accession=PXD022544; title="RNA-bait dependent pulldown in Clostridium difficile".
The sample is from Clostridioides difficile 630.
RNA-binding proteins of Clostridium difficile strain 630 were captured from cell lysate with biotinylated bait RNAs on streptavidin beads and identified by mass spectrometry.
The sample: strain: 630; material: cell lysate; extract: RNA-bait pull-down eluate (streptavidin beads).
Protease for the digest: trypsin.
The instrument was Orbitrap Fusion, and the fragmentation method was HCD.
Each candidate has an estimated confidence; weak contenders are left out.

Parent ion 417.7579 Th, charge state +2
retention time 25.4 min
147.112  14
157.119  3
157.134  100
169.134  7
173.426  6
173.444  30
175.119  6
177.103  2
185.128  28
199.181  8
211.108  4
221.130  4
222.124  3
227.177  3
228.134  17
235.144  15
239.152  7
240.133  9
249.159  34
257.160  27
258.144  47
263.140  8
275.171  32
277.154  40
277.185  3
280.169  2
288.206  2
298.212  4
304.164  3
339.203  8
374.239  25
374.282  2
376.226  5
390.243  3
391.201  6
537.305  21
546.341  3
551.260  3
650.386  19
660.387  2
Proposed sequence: ALLYVQK
Assignment confidence: firm, 98%
Modifications: none
Intensity explained: 78%
Backbone bonds with an ion: 5 of 6
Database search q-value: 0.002
Order taken from the database: A1-L2
Peak annotations:
a2	157.134
y2-NH3	258.144
int LY	277.154
int LY-CO	249.159
y2	275.171
b2	185.128
y2-H2O	257.160
y3	374.239
y4	537.305
y5	650.386
int VQ	228.134
int YV-CO	235.144
y1	147.112
int YV	263.140
int LL-CO	199.181
b3	298.212
int LL	227.177